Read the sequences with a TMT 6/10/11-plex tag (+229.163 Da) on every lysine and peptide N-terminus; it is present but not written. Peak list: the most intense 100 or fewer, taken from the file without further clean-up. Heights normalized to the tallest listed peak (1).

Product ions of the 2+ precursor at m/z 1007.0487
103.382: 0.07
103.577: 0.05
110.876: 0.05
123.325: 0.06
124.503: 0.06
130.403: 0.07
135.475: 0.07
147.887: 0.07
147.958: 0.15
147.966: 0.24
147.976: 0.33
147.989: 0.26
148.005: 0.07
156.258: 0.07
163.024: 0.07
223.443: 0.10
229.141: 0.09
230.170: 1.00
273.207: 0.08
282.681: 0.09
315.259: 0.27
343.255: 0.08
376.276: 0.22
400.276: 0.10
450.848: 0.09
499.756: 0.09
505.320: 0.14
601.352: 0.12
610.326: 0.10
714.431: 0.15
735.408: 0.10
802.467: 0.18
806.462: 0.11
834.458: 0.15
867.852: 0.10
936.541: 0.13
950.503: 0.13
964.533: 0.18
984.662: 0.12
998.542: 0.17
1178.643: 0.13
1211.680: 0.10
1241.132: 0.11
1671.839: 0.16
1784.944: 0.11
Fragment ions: 376.276 [y1], 505.320 [y2], 735.408 [y4], 950.503 [y6], 343.255 [b1], 400.276 [b2], 601.352 [b5], 714.431 [b6], 964.533 [b8], 315.259 [a1], 936.541 [a8], 998.542 [precursor-NH3 2+], 230.170 [whole tag]
Leading candidate: IGGGSLSYVNTTEEK (0.99)
Elemental formula: C82[13C]8H147N19[15N]2O30 | Theoretical neutral mass: 2012.0832 Da | Share of listed intensity explained: 44% | Bond coverage: 9 of 14 | From protein: Ubiquitin carboxyl-terminal hydrolase 32 (USP32, A0A8C0RW24) | Location: 447-461 | Taxon: Canis lupus | Observed mass: 2012.083 Da

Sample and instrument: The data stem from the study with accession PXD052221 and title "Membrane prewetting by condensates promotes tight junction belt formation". The sample derives from Canis lupus familiaris. Experimental condition: strain: MDCK-II. Protease for the digest: trypsin. Data acquired on Orbitrap Fusion Lumos.